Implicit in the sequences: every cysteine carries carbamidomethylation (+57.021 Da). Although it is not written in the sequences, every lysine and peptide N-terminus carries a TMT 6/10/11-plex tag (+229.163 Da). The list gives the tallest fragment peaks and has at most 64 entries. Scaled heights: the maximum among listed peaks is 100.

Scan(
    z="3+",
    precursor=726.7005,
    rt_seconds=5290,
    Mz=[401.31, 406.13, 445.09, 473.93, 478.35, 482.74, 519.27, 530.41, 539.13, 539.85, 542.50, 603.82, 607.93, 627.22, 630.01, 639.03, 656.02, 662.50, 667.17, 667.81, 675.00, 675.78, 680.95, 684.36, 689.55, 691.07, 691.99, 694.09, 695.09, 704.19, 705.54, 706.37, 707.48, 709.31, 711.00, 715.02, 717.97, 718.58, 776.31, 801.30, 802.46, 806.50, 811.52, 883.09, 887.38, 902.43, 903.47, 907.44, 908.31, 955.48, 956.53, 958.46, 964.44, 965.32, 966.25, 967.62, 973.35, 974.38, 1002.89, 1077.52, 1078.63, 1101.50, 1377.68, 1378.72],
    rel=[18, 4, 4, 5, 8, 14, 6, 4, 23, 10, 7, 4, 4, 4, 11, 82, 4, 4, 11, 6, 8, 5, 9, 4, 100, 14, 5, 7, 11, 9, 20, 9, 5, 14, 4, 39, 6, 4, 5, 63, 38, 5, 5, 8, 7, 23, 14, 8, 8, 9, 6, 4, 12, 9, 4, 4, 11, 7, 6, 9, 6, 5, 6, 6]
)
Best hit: TTADGTMGLQATPGQLCAR
Probability: 99%
Modified residues: only the fixed ones
Chemical formula: C86[13C]4H153N26[15N]O31S2
Matched intensity: 64%
Bond coverage: 10 of 18
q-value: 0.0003
Neutral mass: 2177.080 Da
Residues whose order the peaks leave open: T1-T6, G14-Q15, C17-R19
Fragment matches:
mz,ion
689.55,b12²⁺
639.03,b11²⁺
801.30,y7
802.46,y7+i
902.43,y8
539.13,b9²⁺
401.31,y7²⁺
903.47,y8+i
482.74,b8²⁺
964.44,b8
973.35,y9
630.01,b11-H2O²⁺
704.19,y6
965.32,b8+i
1077.52,b9
478.35,y9-H2O²⁺
907.44,b7
974.38,y9+i
1377.68,b12
519.27,y4
1078.63,b9+i
1378.72,b12+i
776.31,b6
1101.50,y10
607.93,y11²⁺
406.13,y3
627.22,y12-H2O²⁺

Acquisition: Organism(s): Paratrimastix pyriformis. Sample conditions: material: cells; tmt channels: differential centrifugation subcellular fractions (LOPIT). Protease used: trypsin. MS instrument: Orbitrap Fusion | fragmentation: CID. The fragment scans are low resolution (about ±0.5 m/z).